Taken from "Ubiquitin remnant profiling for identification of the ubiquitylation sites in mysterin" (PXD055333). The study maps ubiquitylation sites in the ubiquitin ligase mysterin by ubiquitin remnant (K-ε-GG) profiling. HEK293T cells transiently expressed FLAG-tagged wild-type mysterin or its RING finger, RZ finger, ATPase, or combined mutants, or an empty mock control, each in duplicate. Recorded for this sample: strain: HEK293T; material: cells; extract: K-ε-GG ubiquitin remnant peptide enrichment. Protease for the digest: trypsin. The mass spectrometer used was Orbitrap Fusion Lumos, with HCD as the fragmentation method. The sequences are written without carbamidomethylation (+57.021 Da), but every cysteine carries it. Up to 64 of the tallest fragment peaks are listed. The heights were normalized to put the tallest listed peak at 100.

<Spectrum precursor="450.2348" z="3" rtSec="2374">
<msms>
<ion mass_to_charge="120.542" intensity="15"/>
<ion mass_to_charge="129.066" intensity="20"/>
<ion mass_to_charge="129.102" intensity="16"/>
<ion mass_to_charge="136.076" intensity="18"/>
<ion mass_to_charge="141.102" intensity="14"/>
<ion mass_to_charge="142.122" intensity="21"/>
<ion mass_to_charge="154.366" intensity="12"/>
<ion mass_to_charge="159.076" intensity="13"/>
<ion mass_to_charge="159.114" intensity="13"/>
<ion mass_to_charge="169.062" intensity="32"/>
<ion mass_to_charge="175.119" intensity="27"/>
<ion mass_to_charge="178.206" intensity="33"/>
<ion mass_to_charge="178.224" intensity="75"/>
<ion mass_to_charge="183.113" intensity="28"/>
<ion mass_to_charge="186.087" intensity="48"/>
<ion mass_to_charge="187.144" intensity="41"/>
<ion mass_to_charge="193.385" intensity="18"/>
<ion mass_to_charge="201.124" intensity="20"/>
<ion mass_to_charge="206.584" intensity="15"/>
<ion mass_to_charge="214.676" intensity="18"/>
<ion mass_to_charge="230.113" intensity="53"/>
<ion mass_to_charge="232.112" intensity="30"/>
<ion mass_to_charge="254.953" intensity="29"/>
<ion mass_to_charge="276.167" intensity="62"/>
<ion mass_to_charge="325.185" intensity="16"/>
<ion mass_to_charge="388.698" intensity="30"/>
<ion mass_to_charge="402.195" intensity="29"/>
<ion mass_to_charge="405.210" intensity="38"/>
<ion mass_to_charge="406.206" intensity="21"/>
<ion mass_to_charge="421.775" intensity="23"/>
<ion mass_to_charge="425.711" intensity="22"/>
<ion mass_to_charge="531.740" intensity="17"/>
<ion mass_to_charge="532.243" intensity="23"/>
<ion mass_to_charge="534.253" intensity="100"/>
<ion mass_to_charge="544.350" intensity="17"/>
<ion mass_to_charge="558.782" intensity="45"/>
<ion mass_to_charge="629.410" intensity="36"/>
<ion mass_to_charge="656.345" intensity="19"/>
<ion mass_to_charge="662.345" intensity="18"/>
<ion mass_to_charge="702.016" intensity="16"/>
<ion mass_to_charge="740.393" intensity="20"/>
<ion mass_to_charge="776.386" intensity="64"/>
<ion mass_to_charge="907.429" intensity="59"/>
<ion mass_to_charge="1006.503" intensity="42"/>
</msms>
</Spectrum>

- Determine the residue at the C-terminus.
  Arginine (R)

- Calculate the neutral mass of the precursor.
  That works out to 1347.683 Da: (m/z − 1.00728) × 3.

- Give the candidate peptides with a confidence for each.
  1. LTQVMK[+114.0429]EETR	high

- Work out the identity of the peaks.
  175.119: y1
276.167: y2
405.210: y3
534.253: y4
776.386: y5
388.698: y5(2+)
907.429: y6
1006.503: y7
558.782: y8-H2O(2+)
325.185: b3-H2O
187.144: a2